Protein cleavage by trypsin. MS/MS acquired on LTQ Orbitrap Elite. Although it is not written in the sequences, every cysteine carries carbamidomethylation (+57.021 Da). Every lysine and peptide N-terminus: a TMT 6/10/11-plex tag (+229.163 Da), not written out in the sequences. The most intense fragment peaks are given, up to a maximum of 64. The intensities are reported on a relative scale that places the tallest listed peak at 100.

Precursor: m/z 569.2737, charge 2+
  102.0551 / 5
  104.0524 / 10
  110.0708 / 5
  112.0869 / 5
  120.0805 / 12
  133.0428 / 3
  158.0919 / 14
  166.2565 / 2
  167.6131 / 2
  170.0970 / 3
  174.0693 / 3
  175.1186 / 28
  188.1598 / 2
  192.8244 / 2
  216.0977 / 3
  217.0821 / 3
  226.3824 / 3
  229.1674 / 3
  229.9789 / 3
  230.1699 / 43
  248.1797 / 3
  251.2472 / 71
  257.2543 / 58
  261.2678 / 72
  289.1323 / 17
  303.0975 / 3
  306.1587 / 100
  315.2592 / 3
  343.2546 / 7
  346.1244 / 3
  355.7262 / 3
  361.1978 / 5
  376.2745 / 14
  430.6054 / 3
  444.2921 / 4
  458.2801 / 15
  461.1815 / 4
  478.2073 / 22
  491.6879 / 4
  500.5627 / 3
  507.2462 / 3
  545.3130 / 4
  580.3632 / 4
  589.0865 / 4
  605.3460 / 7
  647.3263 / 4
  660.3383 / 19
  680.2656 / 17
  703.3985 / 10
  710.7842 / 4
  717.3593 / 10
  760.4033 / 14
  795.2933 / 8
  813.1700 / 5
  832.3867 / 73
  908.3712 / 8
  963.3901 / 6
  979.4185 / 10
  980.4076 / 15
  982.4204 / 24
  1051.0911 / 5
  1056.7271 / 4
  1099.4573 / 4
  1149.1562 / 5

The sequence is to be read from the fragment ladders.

With a charge of 2+, the precursor at m/z 569.2737 amounts to 1136.533 Da as a neutral molecule.

Starting from water plus a proton (19.018), the y series reads from the C-terminus:
y1 175.1186: +156.1008 = R
y2 306.1587: +131.0401 = M
y4 478.2073: +172.0486 = a gap consistent with D + G
y6 680.2656: +202.0583 = a gap consistent with A + M, or D + S
y7 795.2933: +115.0277 = D
Delta (MH+ - last y): 342.25 = L/I with the terminal +229.16

b-ion series, N-terminus onward, starting at 1.007 (a proton):
b1 343.2546: +342.2473 = L/I with the terminal +229.16
b2 458.2801: +115.0255 = D
b3 545.3130: +87.0329 = S
b4 660.3383: +115.0253 = D
b5 717.3593: +57.0210 = G
b6 832.3867: +115.0274 = D
Interval from the last b ion to the full peptide (MH+ less H2O): 287.14 = a gap consistent with M + R, or T + W

Result: LDSDGDMR, 1136.533 Da (calculated). The masses do not tell L from I, so that choice is not read from the ladders.

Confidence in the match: firm
Marked peaks:
* 104.05 = imm(M)
* 112.09 = imm(R-NH3)
* 158.09 = y(1)-NH3
* 175.12 = y(1)
* 230.17 = cleaved tag
* 289.13 = y(2)-NH3
* 306.16 = y(2)
* 315.26 = a(1)
* 343.25 = b(1)
* 458.28 = b(2)
* 461.18 = y(4)-NH3
* 478.21 = y(4)
* 545.31 = b(3)
* 660.34 = b(4)
* 680.27 = y(6)
* 717.36 = b(5)
* 795.29 = y(7)
* 832.39 = b(6)